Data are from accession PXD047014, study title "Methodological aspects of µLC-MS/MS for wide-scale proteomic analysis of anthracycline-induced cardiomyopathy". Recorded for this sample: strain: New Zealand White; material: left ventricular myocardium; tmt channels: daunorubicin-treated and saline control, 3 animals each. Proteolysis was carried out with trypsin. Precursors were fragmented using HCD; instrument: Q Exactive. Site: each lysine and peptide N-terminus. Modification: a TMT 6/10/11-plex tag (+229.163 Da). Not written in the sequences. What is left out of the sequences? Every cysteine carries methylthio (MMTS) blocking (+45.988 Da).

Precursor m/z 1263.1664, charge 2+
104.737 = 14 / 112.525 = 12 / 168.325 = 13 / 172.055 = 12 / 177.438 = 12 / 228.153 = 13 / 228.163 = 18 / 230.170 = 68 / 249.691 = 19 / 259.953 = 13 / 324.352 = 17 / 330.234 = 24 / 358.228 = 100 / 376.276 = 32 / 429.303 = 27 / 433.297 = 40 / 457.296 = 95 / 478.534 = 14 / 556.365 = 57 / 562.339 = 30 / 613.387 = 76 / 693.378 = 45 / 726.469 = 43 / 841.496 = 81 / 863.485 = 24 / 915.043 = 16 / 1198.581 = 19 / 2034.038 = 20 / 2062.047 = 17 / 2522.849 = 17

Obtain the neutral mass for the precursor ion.
2524.318 Da, from (m/z − 1.00728) × 2.

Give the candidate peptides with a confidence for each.
GAVVGIDLGTTNSCVAVMEGK, probability 99%

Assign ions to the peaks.
358.23 b2, 457.30 b3, 841.50 b7, 613.39 b5, 230.17 intact tag, 556.37 b4, 693.38 y4, 726.47 b6, 433.30 y2, 376.28 y1, 562.34 y3, 429.30 a3, 863.49 y6, 330.23 a2, 1198.58 y9

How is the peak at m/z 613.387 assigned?
The ion at m/z 613.387 is b5, corresponding to the first 5 residues (GAVVG), charge 1+.

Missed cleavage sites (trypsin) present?
No, none.